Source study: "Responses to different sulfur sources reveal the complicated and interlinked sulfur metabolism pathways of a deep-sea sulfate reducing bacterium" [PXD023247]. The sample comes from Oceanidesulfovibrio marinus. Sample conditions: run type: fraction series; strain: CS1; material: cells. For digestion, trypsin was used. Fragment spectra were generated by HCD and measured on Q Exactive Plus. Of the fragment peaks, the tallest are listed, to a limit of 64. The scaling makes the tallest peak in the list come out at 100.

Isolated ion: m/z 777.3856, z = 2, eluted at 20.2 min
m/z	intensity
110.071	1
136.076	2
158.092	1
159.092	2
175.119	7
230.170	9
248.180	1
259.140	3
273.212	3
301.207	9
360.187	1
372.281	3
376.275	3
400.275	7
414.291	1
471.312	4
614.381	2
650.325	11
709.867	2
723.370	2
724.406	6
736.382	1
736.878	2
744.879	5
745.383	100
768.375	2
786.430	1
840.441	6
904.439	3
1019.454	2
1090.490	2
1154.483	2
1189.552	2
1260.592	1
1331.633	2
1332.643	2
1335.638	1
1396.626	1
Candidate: [TMT6plex]-AVAGNM[Oxidation]DSWTTR (very likely)
Calculated mass: 1552.7507 Da
Precursor error: +3.8 ppm
Matched intensity: 83%
Backbone bonds with an ion: 5 of 11
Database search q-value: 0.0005
Neutral mass: 1552.757 Da
Residues whose order the peaks leave open: G4-D7, S8-T11
Assigned peaks: 745.383 = precursor-64(2+) | 650.325 = y5 | 301.207 = b1 | 230.170 = whole tag | 175.119 = y1 | 400.275 = b2 | 840.441 = b7-64 | 471.312 = b3 | 904.439 = b7 | 273.212 = a1 | 372.281 = a2 | 259.140 = y2-17 | 1090.490 = y10-64 | 768.375 = precursor-18(2+) | 159.092 = Imm-W | 1189.552 = y11-64 | 1019.454 = y9-64 | 1154.483 = y10 | 158.092 = y1-17 | 1260.592 = b10-18 | 360.187 = y3-17